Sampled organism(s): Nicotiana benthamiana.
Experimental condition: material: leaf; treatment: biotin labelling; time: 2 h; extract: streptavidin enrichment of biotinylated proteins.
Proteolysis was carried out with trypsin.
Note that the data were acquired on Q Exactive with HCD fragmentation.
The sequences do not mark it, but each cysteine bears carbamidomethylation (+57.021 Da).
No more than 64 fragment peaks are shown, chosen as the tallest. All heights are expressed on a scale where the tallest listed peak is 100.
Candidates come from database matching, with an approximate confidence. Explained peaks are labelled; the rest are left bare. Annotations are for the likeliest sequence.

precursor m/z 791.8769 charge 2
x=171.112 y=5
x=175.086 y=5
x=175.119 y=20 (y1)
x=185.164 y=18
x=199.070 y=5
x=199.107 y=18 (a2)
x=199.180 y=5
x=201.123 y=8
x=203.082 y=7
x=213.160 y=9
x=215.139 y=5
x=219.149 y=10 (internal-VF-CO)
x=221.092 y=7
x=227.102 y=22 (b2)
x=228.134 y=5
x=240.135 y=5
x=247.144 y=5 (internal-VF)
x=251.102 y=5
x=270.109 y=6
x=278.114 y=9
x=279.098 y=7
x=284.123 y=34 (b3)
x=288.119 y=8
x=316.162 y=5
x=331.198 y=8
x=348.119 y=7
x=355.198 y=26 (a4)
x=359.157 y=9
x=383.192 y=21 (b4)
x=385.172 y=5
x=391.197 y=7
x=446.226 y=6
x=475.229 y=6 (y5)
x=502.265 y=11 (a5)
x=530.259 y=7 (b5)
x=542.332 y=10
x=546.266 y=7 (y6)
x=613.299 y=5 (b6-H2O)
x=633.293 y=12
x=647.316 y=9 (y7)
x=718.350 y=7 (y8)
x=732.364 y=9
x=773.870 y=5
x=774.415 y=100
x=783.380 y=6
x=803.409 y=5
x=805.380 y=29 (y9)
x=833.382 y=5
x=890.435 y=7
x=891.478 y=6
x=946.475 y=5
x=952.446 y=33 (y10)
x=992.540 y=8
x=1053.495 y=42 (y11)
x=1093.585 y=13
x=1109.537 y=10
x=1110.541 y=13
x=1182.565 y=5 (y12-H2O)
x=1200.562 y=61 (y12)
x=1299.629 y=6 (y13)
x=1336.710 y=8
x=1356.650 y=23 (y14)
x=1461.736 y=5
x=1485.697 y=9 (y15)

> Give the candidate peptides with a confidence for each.
1) PEGVFTFSATAGAGDR	very strong

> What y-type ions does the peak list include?
y1, y5, y6, y7, y8, y9, y10, y11, y12, y13, y14 and y15.

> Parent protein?
Co-chaperone protein p23 (LOC104220652, A0A1U7VU22, Nicotiana sylvestris), residues 34 to 49 (shared; other genes: 1).

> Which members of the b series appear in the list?
b2, b3, b4 and b5.